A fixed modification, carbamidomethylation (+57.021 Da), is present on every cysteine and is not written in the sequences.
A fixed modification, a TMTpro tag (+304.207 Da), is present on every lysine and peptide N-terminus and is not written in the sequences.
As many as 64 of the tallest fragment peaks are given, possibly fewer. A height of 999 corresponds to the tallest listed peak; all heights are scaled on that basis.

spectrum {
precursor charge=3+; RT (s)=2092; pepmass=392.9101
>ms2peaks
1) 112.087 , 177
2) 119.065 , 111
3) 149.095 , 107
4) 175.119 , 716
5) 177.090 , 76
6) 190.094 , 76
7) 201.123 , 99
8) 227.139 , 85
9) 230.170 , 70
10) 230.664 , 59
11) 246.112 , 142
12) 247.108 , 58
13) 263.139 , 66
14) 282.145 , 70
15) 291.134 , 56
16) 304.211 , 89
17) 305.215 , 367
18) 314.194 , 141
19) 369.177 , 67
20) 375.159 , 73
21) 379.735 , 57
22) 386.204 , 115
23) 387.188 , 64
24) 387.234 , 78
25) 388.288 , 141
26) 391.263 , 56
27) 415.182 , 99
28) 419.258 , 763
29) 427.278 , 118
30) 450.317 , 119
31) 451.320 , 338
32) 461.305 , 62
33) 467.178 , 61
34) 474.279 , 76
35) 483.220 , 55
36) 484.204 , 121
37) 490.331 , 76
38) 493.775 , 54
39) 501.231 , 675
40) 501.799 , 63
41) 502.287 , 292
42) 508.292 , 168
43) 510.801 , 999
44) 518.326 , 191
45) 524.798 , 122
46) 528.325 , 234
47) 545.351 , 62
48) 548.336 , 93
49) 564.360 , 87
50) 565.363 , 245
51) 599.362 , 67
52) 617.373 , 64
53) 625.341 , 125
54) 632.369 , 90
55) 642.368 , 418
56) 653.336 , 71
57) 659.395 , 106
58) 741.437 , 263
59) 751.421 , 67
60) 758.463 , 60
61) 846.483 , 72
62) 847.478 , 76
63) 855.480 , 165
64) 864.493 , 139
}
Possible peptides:
1. NVNTLRR (high, 95%)
Modifications: only the fixed ones
Elemental formula: C43[13C]7H90N16[15N]2O14
Precursor mass error: +2.1 ppm
Matched intensity: 40%
Bonds covered: 4 of 6
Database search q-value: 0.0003
Protein match: DmX-like protein 2 (Dmxl2, Q8BPN8)
Organism: Mus musculus
Neutral mass: 1175.708 Da
Stretches of unproven order: T4-R6
Labelled peaks: 112.087 immonium R-NH3, 175.119 y1, 305.215 intact tag, 314.194 y2-NH3, 379.735 y6++, 387.234 precursor-NH3+++, 391.263 a1, 419.258 b1, 427.278 y3-NH3, 490.331 a2, 501.799 b6++, 518.326 b2, 528.325 y4-NH3, 545.351 y4, 632.369 b3, 642.368 y5-NH3, 659.395 y5, 741.437 y6-NH3, 758.463 y6

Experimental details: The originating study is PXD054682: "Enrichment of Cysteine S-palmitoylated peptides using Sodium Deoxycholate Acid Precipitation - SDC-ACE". Organisms in this study: Acyrthosiphon pisum and Mus musculus. Recorded for this sample: material: tissue membrane protein fraction (pooled TMT mix of six tissues); tmt channels: kidney, heart, brain, liver, brown adipose tissue, white adipose tissue (2 replicates each), tissue mixture; extract: SDC-ACE enriched de-palmitoylated peptides; method: TMTpro labelling, high pH RP fractionation, Orbitrap Exploris 480, HCD; fraction: high pH fraction 05. The enzyme used for digestion was trypsin. Which fragmentation method? HCD.